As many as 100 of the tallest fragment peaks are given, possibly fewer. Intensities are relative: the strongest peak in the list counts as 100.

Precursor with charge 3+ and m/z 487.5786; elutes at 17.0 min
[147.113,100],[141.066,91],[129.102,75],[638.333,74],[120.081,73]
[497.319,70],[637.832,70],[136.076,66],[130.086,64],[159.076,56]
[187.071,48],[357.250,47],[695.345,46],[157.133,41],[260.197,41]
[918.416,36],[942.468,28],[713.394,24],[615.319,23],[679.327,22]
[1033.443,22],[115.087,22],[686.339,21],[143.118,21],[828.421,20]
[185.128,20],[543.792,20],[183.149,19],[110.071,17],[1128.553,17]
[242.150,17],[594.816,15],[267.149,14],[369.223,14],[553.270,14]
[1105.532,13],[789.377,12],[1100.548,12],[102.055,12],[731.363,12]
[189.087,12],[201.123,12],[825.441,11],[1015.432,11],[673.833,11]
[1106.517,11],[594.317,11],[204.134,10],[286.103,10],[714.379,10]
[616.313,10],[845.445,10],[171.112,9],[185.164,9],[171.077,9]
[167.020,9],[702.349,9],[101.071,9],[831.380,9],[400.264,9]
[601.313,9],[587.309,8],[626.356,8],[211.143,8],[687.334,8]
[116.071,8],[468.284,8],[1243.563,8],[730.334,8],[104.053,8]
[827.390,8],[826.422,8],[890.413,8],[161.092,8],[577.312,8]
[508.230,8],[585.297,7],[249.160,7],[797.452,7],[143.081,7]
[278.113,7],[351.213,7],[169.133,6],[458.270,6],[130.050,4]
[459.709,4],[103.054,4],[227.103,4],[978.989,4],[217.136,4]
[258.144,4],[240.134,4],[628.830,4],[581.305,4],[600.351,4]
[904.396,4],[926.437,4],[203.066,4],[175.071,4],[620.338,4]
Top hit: ADSTDIRSEEPLK - confident, 99%
Modifications: none
Molecular formula: C60H101N17O25
Error: -1.0 ppm
Matched intensity: 38%
Source protein: Lysine-specific demethylase 3B (KDM3B, Q7LBC6)
Protein positions: 1181-1193
Precursor neutral mass: 1459.714 Da
Fragment annotation:
147.113 → y1
260.197 → y2
357.250 → y3
543.792 → y9++
594.317 → y10++
637.832 → y11++
695.345 → y12++
187.071 → b2
129.102 → y1-H2O
130.086 → y1-NH3
468.284 → y4-H2O
628.830 → y11-H2O++
686.339 → y12-H2O++
159.076 → a2
102.055 → imm(E)
594.816 → y10++ isotope
638.333 → y11++ isotope

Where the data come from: The specimen is from Homo sapiens. Sample conditions: method: Q Exactive, LC-MS/MS. Enzyme: trypsin. Fragmented using HCD.